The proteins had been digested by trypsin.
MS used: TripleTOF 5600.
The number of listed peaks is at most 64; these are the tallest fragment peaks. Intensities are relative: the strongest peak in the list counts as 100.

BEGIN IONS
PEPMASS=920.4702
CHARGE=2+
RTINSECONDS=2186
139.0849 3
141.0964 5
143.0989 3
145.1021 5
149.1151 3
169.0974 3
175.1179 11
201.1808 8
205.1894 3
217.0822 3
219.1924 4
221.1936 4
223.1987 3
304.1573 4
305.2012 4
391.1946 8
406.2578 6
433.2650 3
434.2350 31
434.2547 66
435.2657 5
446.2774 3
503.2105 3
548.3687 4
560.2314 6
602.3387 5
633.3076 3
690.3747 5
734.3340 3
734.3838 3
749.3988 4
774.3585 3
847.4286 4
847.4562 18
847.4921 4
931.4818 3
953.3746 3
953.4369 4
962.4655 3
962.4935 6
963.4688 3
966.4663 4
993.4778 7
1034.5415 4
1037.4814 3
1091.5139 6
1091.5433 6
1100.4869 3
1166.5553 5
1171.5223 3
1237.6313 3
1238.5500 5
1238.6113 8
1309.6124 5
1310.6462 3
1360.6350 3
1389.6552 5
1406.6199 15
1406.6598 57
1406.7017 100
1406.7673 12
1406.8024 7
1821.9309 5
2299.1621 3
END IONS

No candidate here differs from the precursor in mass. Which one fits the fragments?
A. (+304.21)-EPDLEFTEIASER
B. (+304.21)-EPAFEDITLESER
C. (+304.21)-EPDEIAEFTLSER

B fits best. Matched b and y fragment ions: 6 for A, 14 for B and 6 for C.

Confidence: almost certain
Fragment matches: b1 = 434.2547, y12 = 1406.6598, y7 = 847.4562, y1 = 175.1179, y3 = 391.1946, y10 = 1238.6113, b6 = 993.4778, a1 = 406.2578, PAFED internal = 560.2314, y9 = 1091.5139, y11 = 1309.6124, y12-NH3 = 1389.6552, b3 = 602.3387, b4 = 749.3988, y2 = 304.1573, y5 = 633.3076, PA internal = 169.0974, y4-NH3 = 503.2105, y8 = 962.4655, ES internal = 217.0822